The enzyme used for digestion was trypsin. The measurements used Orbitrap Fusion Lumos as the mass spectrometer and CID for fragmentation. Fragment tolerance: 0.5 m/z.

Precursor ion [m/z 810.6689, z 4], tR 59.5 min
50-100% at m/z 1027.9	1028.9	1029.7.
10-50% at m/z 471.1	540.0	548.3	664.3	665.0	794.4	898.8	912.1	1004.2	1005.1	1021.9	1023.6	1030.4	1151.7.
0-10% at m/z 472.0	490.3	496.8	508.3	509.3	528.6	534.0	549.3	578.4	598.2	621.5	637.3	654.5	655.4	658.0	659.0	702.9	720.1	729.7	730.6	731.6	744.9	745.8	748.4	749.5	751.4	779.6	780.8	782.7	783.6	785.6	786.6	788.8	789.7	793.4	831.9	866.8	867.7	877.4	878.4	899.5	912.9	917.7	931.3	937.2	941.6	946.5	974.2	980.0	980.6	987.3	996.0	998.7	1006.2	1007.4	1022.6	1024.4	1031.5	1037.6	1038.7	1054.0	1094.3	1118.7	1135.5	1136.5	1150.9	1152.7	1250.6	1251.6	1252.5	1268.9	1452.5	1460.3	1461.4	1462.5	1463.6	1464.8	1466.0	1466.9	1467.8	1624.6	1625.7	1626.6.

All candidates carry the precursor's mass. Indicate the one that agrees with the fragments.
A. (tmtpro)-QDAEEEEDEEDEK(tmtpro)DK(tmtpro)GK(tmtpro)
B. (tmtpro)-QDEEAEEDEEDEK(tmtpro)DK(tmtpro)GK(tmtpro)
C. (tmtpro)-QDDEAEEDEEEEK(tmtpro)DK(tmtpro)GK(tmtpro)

Result: A, (tmtpro)-QDAEEEEDEEDEK(tmtpro)DK(tmtpro)GK(tmtpro). A count of matched b and y ions gives 22 for A, 20 for B and 9 for C.

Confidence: high, 99%
Ions assigned: {"y3²⁺": 471.1, "y2": 508.3, "b2": 548.3, "b2 iso1": 549.3, "y9³⁺": 664.3, "b4": 748.4, "b5": 877.4, "y4-H2O": 1037.6, "b7": 1135.5, "b14²⁺": 1150.9, "b8": 1250.6}